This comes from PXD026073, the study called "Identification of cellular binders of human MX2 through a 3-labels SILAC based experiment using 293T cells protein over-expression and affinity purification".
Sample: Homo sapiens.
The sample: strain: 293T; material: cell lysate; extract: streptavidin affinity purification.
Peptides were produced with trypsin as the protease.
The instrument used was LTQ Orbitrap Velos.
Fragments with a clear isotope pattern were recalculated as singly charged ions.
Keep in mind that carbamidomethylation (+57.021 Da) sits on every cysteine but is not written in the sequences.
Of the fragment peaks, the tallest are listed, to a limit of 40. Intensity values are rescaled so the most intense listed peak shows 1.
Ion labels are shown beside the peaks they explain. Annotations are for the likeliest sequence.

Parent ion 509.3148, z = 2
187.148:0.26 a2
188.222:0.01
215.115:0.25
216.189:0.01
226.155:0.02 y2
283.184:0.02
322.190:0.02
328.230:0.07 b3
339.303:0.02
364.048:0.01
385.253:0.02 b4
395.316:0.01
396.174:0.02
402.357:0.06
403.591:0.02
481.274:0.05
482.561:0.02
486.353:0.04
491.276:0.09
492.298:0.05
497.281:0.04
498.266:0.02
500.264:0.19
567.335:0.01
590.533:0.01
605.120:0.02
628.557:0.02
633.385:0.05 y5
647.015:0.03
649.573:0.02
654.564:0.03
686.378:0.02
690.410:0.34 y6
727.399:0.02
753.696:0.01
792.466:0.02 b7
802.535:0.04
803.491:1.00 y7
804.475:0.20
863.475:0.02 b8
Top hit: TLLGFFLAK[Label:13C(6)15N(2)] - 0.98
Modifications: a heavy SILAC label on K9
Chemical formula: C45[13C]6H80N8[15N]2O11
Theoretical neutral mass: 1016.6150 Da
Error: +0.0 ppm
Explained intensity: 56%
Bond coverage: 5 of 8
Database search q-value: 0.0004
Protein match: DNA polymerase alpha catalytic subunit (POLA1, P09884)
Residues: 617-625
Protein's organism: Homo sapiens
Order not shown by the fragments: T1-L2, F5-L7